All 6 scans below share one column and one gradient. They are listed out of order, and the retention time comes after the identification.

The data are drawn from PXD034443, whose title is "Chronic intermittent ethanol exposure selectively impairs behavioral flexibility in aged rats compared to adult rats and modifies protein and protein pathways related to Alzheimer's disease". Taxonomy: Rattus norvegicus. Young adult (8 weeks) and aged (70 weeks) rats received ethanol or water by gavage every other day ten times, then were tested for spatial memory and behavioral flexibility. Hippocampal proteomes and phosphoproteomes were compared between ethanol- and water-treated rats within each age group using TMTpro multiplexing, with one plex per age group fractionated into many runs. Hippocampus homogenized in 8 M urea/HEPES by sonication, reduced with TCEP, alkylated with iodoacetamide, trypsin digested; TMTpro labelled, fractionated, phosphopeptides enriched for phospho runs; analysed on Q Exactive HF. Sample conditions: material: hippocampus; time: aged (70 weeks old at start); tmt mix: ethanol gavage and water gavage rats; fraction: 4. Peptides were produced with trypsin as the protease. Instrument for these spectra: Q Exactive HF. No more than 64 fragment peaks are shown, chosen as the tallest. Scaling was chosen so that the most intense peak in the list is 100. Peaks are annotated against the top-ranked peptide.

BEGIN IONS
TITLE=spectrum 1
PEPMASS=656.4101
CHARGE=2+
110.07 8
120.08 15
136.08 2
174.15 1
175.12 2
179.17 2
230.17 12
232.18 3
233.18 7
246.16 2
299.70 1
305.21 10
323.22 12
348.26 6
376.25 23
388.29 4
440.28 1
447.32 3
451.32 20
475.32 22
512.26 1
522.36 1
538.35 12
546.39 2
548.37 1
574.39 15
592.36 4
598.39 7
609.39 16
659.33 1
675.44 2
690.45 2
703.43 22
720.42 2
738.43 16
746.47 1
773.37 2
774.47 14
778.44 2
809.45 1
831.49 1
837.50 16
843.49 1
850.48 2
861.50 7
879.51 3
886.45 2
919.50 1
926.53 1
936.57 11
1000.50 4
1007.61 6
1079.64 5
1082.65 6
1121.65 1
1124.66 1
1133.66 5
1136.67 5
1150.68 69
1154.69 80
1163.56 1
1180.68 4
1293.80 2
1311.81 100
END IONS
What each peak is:
305.21: tag ion
348.26: a(1)
376.25: b(1)
447.32: a(2)
451.32: y(1)
475.32: b(2)
538.35: y(2)
546.39: a(3)
574.39: b(3)
592.36: y(3)-NH3
609.39: y(3)
675.44: a(4)
703.43: b(4)
720.42: y(4)-H2O
738.43: y(4)
746.47: a(5)
774.47: b(5)
837.50: y(5)
843.49: b(6)-H2O
861.50: b(6)
936.57: y(6)
1311.81: precursor
Top candidate: [+304.2071]-AVVEASK[+304.2071]
P(correct): 99%
Retention time: 39.8 min

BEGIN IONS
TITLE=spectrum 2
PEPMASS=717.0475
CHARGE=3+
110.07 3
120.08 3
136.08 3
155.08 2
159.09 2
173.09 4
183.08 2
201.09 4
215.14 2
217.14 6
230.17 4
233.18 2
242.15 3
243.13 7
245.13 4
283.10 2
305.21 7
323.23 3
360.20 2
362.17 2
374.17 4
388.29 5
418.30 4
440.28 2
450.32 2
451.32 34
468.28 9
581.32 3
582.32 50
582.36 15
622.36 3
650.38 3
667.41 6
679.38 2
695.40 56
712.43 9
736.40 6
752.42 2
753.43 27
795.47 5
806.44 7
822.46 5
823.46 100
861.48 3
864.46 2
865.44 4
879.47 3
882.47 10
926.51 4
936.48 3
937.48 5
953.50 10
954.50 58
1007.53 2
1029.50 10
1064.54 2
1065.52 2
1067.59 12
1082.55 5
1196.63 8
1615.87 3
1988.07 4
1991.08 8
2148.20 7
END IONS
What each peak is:
136.08: immonium Y
173.09: int EA-CO
183.08: int EA-H2O
201.09: int EA
215.14: int LE-CO
217.14: int ML-CO
242.15: int LQ
243.13: int LE
245.13: int ML
305.21: tag ion
374.17: int MLE
440.28: a(1)
451.32: y(1)
468.28: b(1)
582.32: b(2)
582.36: y(2)
667.41: a(3)
679.38: y(3)-NH3
695.40: b(3)
736.40: y(4)-NH3
753.43: y(4)
795.47: a(4)
806.44: b(4)-NH3
823.46: b(4)
864.46: y(5)-H2O
865.44: y(5)-NH3
882.47: y(5)
926.51: a(5)
937.48: b(5)-NH3
953.50: y(6)
954.50: b(5)
1064.54: y(7)-H2O
1065.52: y(7)-NH3
1067.59: b(6)
1082.55: y(7)
1196.63: b(7)
Top candidate: [+304.2071]-YNLQMLEAEGNMK[+304.2071]
P(correct): 99%
Retention time: 76.3 min

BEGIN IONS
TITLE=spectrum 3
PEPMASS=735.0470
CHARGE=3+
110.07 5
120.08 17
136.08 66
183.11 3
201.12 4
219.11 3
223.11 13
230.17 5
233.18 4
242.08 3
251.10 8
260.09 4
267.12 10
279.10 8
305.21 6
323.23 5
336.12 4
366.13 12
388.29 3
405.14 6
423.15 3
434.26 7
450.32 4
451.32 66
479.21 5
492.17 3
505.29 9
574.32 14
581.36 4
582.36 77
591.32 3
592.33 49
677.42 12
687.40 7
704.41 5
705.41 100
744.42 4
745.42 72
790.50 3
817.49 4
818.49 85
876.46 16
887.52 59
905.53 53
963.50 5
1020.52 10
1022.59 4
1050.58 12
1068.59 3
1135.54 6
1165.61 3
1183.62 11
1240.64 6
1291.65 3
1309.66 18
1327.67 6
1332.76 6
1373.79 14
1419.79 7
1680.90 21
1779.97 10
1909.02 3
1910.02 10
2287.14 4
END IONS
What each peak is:
136.08: immonium Y
183.11: int SI-H2O
201.12: int SI
223.11: int SY-CO
242.08: int DGS-H2O
251.10: int SY
260.09: int DGS
279.10: int YD
305.21: tag ion
336.12: int YDG
366.13: int SYD
423.15: int SYDG
434.26: b(1)
451.32: y(1)
479.21: int LSYD
505.29: b(2)
574.32: b(3)-H2O
582.36: y(2)
592.33: b(3)
677.42: a(4)
687.40: b(4)-H2O
705.41: b(4)
745.42: y(3)
790.50: a(5)
818.49: b(5)
876.46: y(4)
887.52: b(6)-H2O
905.53: b(6)
963.50: y(5)
1020.52: y(6)
1050.58: b(7)-H2O
1068.59: b(7)
1135.54: y(7)
1165.61: b(8)-H2O
1183.62: b(8)
1240.64: b(9)
1309.66: b(10)-H2O
1327.67: b(10)
Top candidate: [+304.2071]-EASILSYDGSMYMK[+304.2071]
P(correct): 99%
Retention time: 80.5 min

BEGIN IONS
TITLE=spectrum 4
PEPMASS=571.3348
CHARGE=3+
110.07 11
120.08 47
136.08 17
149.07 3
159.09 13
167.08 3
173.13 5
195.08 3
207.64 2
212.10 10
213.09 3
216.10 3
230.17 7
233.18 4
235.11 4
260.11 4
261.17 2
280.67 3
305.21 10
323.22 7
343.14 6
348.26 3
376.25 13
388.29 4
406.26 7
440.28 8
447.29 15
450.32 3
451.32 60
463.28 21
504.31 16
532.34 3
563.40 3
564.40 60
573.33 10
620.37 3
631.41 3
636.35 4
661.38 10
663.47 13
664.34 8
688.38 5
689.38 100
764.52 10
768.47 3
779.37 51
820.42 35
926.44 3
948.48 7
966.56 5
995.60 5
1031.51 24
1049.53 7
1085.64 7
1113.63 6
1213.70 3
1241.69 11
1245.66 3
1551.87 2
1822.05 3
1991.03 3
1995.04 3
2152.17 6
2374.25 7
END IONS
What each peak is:
260.11: int MQ
305.21: tag ion
406.26: b(1)
451.32: y(1)
463.28: b(2)
532.34: a(3)
564.40: y(2)
661.38: a(4)
663.47: y(3)
689.38: b(4)
764.52: y(4)
820.42: b(5)
948.48: b(6)
1031.51: b(7)-H2O
1049.53: b(7)
Top candidate: [+304.2071]-TGPEMQTVLK[+304.2071]
P(correct): 99%
Retention time: 59.8 min

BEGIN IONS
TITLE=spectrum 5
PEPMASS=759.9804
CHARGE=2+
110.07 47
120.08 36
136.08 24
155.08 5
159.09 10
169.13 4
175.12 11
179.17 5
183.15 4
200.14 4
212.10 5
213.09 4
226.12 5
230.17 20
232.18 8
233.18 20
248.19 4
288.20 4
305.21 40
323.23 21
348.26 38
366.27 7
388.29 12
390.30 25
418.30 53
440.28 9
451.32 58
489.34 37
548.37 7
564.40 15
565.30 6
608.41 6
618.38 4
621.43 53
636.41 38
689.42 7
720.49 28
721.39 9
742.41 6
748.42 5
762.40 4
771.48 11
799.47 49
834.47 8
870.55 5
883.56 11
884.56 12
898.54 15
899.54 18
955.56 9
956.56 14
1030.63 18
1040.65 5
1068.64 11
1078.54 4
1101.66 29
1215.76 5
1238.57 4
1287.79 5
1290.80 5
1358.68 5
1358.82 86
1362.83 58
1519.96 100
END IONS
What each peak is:
120.08: immonium F
136.08: immonium Y
305.21: tag ion
390.30: a(1)
418.30: b(1)
451.32: y(1)
489.34: b(2)
564.40: y(2)
608.41: a(3)
621.43: y(3)
636.41: b(3)
720.49: y(4)
771.48: a(4)
799.47: b(4)
870.55: a(5)
883.56: y(5)
884.56: y(5) isotope
898.54: b(5)
955.56: b(6)
1030.63: y(6)
1040.65: a(7)
1068.64: b(7)
1101.66: y(7)
Top candidate: [+304.2071]-IAFYVGLK[+304.2071]
P(correct): 99%
Retention time: 86.5 min

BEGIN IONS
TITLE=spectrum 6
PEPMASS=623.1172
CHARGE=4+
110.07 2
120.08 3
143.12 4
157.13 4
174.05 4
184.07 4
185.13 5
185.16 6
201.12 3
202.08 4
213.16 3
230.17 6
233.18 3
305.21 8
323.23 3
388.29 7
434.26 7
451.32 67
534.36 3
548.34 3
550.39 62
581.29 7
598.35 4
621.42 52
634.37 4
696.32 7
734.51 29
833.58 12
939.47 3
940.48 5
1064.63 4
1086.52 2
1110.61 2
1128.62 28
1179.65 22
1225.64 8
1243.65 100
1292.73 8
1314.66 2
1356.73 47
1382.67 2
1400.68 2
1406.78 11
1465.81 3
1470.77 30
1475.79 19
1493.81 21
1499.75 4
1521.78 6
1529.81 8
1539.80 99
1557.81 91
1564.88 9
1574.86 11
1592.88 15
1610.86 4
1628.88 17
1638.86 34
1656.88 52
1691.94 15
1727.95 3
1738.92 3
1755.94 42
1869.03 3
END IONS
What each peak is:
157.13: int IA-CO
184.07: int NS-H2O
185.13: int IA
185.16: int VI-CO
202.08: int NS
213.16: int VI
305.21: tag ion
434.26: b(1)
451.32: y(1)
548.34: int DK[+304.2071]
550.39: y(2)
581.29: b(2)
621.42: y(3)
696.32: b(3)
734.51: y(4)
833.58: y(5)
1110.61: b(4)-H2O
1128.62: b(4)
1179.65: b(5)-CH4SO
1225.64: b(5)-H2O
1243.65: b(5)
1292.73: b(6)-CH4SO
1356.73: b(6)
1406.78: b(7)-CH4SO
1470.77: b(7)
1493.81: b(8)-CH4SO
1529.81: a(8)
1539.80: b(8)-H2O
1557.81: b(8)
1592.88: b(9)-CH4SO
1628.88: a(9)
1638.86: b(9)-H2O
1656.88: b(9)
1691.94: b(10)-CH4SO
1727.95: a(10)
1738.92: b(10)-NH3
1755.94: b(10)
1869.03: b(11)
Top candidate: [+304.2071]-EM[+15.9949]DK[+304.2071]DLNSVVIAVK[+304.2071]
P(correct): 99%
Retention time: 68.2 min